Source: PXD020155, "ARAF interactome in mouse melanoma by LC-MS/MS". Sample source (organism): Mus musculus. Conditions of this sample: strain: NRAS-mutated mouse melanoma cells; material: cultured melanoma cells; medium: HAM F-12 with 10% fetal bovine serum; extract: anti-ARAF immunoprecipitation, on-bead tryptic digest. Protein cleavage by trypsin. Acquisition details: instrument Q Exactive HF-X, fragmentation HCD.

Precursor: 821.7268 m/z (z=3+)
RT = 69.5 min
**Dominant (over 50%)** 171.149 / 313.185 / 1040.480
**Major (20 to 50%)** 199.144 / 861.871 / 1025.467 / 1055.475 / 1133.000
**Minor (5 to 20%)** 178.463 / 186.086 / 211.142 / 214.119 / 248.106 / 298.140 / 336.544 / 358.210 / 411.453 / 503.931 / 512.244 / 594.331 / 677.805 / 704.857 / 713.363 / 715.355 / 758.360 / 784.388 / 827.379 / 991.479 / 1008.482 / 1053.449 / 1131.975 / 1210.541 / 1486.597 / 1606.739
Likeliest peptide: VVNAPIFHVNSDDPEAVM(+15.99)YVCK
P(correct): 90%
Calculated monoisotopic mass: 2462.1610 Da
Mass error: -1.0 ppm
Share of listed intensity explained: 67%
Bonds covered: 8 of 21
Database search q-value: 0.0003
Species: Mus musculus
Residues the ladder does not order: P5-F7, H8-V9, N10-D13, P14-A16, V17-M18, Y19-K22
What each peak is: 512.244: y(4) | 758.360: y(6) +VM(+15.99) | 1055.475: y(9) +PEA | 1486.597: y(13) | 861.871: y(15)^2+ +HV | 1040.480: y(18)^2+ +PIF | 1133.000: y(20)^2+ +NA | 199.144: b(2) +VV | 313.185: b(3) +N | 704.857: b(13)^2+ | 991.479: y(9)-64 | 171.149: a(2) | 186.086: internal NA | 211.142: internal PI | 214.119: internal VN | 298.140: internal PEA | 358.210: internal PIF